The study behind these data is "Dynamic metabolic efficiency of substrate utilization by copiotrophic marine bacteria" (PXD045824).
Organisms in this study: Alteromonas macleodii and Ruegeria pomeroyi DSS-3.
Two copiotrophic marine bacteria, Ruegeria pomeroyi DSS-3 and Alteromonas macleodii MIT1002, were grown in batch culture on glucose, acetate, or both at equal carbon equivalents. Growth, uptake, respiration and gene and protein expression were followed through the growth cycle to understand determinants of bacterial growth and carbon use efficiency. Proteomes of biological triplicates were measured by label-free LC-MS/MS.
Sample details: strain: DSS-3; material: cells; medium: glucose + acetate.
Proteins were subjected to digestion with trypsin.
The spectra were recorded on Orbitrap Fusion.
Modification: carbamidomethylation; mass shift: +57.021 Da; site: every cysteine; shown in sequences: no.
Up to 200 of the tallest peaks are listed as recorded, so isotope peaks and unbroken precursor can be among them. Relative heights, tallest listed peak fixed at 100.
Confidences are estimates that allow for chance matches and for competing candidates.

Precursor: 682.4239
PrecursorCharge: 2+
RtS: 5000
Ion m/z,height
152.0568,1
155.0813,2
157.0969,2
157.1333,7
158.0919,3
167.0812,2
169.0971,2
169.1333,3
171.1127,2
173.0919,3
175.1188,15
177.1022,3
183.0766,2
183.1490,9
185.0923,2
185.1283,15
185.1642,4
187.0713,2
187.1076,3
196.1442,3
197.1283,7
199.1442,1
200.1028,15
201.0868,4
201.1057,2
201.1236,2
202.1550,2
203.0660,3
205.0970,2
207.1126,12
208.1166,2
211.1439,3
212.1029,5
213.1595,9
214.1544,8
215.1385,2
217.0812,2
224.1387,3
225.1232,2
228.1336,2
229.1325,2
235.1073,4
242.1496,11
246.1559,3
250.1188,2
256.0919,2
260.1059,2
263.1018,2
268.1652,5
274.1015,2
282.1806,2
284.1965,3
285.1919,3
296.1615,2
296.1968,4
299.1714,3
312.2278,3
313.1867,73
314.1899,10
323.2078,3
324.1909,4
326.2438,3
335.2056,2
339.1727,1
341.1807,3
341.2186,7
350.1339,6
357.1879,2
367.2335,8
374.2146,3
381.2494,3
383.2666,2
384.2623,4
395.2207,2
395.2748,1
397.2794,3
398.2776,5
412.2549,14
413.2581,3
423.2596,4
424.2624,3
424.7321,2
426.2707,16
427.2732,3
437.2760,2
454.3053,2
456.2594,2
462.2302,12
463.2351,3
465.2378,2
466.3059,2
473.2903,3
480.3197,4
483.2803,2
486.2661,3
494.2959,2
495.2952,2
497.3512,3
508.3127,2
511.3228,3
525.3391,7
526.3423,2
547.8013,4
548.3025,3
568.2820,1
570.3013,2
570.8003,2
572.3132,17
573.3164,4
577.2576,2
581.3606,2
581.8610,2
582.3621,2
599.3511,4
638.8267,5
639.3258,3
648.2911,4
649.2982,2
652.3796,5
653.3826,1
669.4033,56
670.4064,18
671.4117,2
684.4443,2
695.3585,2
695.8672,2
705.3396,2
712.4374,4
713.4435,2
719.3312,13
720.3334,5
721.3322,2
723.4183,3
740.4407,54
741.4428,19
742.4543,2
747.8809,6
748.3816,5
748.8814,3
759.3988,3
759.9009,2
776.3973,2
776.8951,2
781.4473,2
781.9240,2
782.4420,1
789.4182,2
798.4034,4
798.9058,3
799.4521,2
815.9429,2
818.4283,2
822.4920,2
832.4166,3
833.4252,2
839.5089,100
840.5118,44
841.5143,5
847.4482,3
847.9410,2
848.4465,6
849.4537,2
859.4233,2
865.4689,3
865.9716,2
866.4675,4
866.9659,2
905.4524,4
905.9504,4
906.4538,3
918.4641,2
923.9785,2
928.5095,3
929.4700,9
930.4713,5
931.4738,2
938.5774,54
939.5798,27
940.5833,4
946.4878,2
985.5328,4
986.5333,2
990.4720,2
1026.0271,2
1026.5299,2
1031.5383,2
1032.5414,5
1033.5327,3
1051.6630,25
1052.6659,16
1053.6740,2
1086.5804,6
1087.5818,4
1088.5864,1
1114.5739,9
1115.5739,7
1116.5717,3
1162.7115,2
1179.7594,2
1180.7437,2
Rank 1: IAQLVVAPVVQAR (high, 99%)
PTMs: none; Chemical formula: C62H110N18O16; Theoretical neutral mass: 1362.8347 Da; Precursor error: -1.1 ppm; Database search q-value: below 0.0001; Protein's organism: Ruegeria pomeroyi
Ion assignments: a2 = 157.13 | y1-NH3 = 158.09 | int(AP) = 169.10 | int(PV-CO) = 169.13 | int(VA) = 171.11 | y1 = 175.12 | b2 = 185.13 | int(LV-CO) = 185.16 | int(PV) = 197.13 | int(VV) = 199.14 | int(AQ) = 200.10 | int(AQ) M+1 = 201.11 | int(LV) = 213.16 | int(QL-CO) = 214.15 | int(VQ) = 228.13 | y2-NH3 = 229.13 | int(QL) = 242.15 | y2 = 246.16 | int(VAP) = 268.17 | a3 = 285.19 | b3-NH3 = 296.16 | int(PVV) = 296.20 | int(VQA) = 299.17 | int(LVV) = 312.23 | b3 = 313.19 | b3 M+1 = 314.19 | y6++ = 335.21 | int(QLV) = 341.22 | y3-NH3 = 357.19 | int(VVAP) = 367.23 | y3 = 374.21 | int(LVVA) = 383.27 | a4 = 398.28 | int(AQLV) = 412.25 | int(AQLV) M+1 = 413.26 | b4 = 426.27 | b4 M+1 = 427.27 | y4-NH3 = 456.26 | int(PVVQA) = 495.30 | b5-NH3 = 508.31 | b5 = 525.34 | b5 M+1 = 526.34 | y6-NH3 = 652.38 | y6-NH3 M+1 = 653.38 | y6 = 669.40 | y6 M+1 = 670.41 | y6 M+2 = 671.41 | y7-NH3 = 723.42 | y7 = 740.44 | y7 M+1 = 741.44 | y8 = 839.51 | y8 M+1 = 840.51 | y8 M+2 = 841.51 | y9 = 938.58 | y9 M+1 = 939.58 | y9 M+2 = 940.58 | y10 = 1051.66 | y10 M+1 = 1052.67 | y10 M+2 = 1053.67